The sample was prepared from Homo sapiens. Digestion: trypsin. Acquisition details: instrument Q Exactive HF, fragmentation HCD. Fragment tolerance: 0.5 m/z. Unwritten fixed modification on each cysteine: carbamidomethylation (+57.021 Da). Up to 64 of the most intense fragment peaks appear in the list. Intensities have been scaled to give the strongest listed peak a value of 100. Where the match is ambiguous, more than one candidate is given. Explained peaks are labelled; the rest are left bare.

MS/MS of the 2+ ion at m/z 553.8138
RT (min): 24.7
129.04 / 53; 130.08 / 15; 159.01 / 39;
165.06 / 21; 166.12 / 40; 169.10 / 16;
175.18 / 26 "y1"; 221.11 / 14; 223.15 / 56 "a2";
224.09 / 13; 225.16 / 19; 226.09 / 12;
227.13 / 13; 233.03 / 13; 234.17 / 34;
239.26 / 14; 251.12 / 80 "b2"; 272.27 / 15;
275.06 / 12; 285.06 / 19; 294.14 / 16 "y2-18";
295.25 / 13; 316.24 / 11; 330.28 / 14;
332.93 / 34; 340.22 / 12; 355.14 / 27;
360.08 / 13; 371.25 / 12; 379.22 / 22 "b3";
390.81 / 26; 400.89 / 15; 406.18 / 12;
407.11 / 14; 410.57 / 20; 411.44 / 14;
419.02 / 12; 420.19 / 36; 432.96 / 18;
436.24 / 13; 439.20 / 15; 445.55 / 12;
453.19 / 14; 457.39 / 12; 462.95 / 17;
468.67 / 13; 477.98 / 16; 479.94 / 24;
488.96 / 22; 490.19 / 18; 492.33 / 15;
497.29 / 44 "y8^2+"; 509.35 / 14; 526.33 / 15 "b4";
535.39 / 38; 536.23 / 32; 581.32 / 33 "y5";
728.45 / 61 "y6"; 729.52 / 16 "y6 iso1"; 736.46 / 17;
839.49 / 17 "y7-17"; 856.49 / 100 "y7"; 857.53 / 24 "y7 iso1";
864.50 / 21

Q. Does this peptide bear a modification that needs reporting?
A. No.

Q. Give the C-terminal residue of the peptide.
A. R (arginine).

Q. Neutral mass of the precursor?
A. In daltons, 1105.613, from (m/z − 1.00728) × 2.

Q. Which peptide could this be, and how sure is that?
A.
1) IHQFGIVHR, probability 0.99

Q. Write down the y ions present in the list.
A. y1, y5, y6, y7 and y8.

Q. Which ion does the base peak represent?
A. Peak m/z 856.49 -> y7: the last 7 residues (QFGIVHR), charge 1+.

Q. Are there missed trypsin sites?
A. None present.

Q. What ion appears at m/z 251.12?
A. m/z 251.12 is identified as b2, representing the first 2 residues (IH), charge 1+.